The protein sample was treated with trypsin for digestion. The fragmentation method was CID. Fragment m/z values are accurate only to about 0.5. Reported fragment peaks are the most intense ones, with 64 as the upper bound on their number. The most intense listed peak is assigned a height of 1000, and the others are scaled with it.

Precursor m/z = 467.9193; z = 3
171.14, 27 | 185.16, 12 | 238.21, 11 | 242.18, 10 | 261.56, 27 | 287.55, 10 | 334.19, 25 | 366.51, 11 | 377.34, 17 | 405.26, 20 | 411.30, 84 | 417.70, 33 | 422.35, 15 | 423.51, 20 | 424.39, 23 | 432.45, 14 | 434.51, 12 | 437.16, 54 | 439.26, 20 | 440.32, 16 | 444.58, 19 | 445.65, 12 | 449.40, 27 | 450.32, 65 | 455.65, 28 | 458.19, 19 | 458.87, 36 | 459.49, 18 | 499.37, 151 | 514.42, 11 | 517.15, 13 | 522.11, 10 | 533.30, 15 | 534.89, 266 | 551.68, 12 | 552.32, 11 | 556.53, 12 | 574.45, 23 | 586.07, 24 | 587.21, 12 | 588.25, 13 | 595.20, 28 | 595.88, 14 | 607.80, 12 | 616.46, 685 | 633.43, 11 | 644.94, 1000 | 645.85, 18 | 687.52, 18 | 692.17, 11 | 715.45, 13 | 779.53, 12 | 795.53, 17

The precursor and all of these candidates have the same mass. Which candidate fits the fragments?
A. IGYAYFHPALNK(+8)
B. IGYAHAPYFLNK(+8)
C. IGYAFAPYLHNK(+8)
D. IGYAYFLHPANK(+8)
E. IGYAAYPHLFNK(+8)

D, i.e. IGYAYFLHPANK(+8). Matched b and y ions: 10 for A, 9 for B, 9 for C, 13 for D and 8 for E.

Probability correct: 99%
Peak labels: b2 = 171.14, b3 = 334.19, y10+++ = 411.30, y7++ = 417.70, y4 = 437.16, y8++ = 499.37, y9++ = 534.89, y5 = 574.45, y10++ = 616.46, y11++ = 644.94